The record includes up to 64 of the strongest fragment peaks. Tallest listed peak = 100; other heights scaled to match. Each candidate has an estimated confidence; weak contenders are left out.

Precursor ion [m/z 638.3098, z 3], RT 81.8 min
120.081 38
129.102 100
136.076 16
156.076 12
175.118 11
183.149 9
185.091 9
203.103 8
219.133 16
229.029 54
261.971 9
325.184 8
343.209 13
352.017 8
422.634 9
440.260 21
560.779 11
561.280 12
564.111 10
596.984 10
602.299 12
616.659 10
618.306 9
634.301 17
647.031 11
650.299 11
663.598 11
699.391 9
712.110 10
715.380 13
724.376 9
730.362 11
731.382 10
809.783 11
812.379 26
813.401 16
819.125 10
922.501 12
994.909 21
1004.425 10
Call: KC(cam)FDVKDVQM(ox)LQDAIS
Confidence: 90%
Mods: carbamidomethylation on C2 and oxidation on M10
Formula: C81H133N21O28S2
Monoisotopic mass: 1911.9070 Da
Mass error: +0.3 ppm
Explained intensity: 23%
Source protein: Hsp90 co-chaperone Cdc37 (CDC37, Q16543)
Measured neutral mass: 1911.908 Da
Order taken from the database: K1-V5, K6-Q9, L11-D13, I15-S16
Peak annotations:
120.08	immonium F
219.13	y2
560.78	b9++
561.28	b9++ M+1
634.30	b10++
650.30	b5
730.36	y13-H2O++
812.38	b13++

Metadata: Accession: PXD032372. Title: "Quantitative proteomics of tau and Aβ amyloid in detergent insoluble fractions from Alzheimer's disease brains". The sample material stems from Homo sapiens. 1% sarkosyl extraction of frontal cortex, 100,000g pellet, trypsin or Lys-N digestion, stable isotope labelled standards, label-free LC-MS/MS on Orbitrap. Protease: Lys-N. MS instrument: Orbitrap Eclipse | fragmentation: HCD.